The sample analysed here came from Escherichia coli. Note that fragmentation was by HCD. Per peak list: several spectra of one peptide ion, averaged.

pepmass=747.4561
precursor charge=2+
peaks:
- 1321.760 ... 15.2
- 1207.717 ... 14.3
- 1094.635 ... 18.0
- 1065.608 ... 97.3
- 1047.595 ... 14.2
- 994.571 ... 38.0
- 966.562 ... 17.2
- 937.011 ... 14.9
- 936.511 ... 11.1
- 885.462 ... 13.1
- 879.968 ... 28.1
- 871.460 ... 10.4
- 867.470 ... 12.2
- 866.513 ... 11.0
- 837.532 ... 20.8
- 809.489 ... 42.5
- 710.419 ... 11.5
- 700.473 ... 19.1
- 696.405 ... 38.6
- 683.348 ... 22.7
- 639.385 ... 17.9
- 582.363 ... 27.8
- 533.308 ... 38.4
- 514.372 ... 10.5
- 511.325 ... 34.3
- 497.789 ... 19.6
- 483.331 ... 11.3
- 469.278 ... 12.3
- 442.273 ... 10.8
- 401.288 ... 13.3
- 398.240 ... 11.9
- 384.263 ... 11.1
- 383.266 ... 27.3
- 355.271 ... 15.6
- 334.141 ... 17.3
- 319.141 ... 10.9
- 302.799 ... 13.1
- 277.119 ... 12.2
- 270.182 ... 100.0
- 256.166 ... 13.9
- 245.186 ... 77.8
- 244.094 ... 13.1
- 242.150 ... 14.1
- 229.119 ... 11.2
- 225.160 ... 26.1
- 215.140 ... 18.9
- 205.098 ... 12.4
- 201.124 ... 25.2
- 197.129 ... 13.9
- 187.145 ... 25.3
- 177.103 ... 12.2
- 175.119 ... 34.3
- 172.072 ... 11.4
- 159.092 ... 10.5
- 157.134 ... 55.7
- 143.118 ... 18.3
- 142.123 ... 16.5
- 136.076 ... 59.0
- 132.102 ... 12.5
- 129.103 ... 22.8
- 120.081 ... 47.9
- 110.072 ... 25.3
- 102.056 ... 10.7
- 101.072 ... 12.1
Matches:
1. VAVLGAAGGIGQALALL 99%
Modified residues: none
Calculated mass: 1492.8977 Da
Matched intensity: 45%
Protein's organism: Escherichia coli
Residues the ladder does not order: V1-V3, G5-A6, L14-A15
Marked peaks: 101.072 [imm(Q)]; 132.102 [y1+]; 143.118 [a2+]; 242.150 [int(LGA)]; 245.186 [y2+]; 256.166 [int(ALA)]; 270.182 [b3+]; 355.271 [a4+]; 383.266 [b4+]; 384.263 [b4+ iso1]; 483.331 [a6+]; 511.325 [b6+]; 582.363 [b7+]; 639.385 [b8+]; 696.405 [b9+]; 809.489 [b10+]; 866.513 [b11+]; 966.562 [y11-NH3+]; 994.571 [b12+]; 1047.595 [b13-H2O+]; 1065.608 [b13+]; 1207.717 [y14-NH3+]